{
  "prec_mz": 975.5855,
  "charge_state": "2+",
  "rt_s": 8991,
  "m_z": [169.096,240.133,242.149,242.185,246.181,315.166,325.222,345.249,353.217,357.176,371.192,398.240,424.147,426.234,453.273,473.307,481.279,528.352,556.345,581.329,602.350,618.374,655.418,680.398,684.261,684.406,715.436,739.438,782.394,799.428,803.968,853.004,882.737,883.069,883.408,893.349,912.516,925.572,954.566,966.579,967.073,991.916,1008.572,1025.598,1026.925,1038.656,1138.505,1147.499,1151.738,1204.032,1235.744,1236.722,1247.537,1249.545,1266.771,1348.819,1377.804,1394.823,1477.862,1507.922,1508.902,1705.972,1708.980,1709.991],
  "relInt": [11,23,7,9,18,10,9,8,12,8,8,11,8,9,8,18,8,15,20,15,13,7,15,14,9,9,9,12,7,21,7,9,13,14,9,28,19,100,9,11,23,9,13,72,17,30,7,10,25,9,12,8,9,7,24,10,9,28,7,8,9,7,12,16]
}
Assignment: KISNIQDLLPLLEQVVK (confidence 99%)
Modifications: none
Formula: C89H156N22O26
Calculated monoisotopic mass: 1949.1561 Da
Error: +0.2 ppm
Explained intensity: 71%
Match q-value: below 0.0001
Organism: Enterocloster citroniae
Neutral mass: 1949.156 Da
Order taken from the database: K1-I2, S3-N4, P10-L11, V16-K17
Fragment matches:
925.572 → y8
1025.598 → b9
1038.656 → y9
1394.823 → y12
1151.738 → y10
1266.771 → y11
967.073 → precursor-NH3++
799.428 → b7
556.345 → b5
912.516 → b8
473.307 → y4
246.181 → y2
1709.991 → y15 M+1
581.329 → internal PLLEQ
528.352 → a5
680.398 → internal PLLEQV
1008.572 → b9-NH3
602.350 → y5
739.438 → b13++
1235.744 → b11
1708.980 → y15
966.579 → precursor-H2O++
1348.819 → b12
315.166 → internal ISN
715.436 → y6
684.406 → b6
426.234 → b4-NH3
1377.804 → y12-NH3
853.004 → b15++
242.185 → b2
345.249 → y3
453.273 → internal PLLE
357.176 → internal IQD
371.192 → internal LEQ
1507.922 → y13
782.394 → b7-NH3
242.149 → internal IQ
618.374 → b11++
1477.862 → b13

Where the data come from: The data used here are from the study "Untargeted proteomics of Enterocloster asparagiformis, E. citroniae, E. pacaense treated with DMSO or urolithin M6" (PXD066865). Sample conditions: material: cell lysate; treatment: vehicle (DMSO); time: 4 h. Proteins were cut into peptides with trypsin. Analysis was carried out on Orbitrap Fusion.